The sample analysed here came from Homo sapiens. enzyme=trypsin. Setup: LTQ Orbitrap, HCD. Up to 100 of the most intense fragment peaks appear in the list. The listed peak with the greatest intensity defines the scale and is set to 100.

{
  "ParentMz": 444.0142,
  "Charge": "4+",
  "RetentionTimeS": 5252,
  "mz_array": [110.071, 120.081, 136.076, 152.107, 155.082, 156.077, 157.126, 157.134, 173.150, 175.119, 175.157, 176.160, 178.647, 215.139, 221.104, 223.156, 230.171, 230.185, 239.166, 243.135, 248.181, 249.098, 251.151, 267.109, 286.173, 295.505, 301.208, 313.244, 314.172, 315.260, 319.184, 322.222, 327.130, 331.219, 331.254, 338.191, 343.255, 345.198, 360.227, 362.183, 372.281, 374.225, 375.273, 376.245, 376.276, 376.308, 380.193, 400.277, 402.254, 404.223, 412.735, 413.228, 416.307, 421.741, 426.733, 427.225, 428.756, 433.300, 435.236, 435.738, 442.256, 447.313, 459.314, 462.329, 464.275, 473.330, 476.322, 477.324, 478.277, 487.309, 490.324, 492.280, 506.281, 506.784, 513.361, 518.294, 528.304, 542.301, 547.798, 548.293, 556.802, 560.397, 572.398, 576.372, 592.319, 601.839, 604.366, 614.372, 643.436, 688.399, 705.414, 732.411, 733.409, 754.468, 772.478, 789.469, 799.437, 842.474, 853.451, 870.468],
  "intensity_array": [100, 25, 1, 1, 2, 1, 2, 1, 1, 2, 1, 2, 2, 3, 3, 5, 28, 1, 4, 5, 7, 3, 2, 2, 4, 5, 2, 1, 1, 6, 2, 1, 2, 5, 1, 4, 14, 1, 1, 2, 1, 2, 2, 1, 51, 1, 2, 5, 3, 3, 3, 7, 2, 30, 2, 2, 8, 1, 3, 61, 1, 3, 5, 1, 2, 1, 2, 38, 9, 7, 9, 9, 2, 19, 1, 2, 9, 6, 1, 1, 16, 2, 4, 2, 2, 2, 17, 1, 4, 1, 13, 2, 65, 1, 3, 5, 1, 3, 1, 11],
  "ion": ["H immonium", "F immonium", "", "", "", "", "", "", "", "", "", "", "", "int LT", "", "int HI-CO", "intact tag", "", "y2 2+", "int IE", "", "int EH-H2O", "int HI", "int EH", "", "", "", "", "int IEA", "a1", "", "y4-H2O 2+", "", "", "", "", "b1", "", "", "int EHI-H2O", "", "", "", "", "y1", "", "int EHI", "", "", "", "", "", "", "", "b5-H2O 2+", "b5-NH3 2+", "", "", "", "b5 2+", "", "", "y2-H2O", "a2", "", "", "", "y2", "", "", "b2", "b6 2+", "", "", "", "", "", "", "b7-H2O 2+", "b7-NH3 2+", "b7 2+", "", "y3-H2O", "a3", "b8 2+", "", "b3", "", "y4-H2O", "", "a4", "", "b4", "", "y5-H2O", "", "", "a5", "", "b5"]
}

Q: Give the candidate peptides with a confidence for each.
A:
#1 (tmt)-LFNEHIEALTK(tmt) (confidence 99%)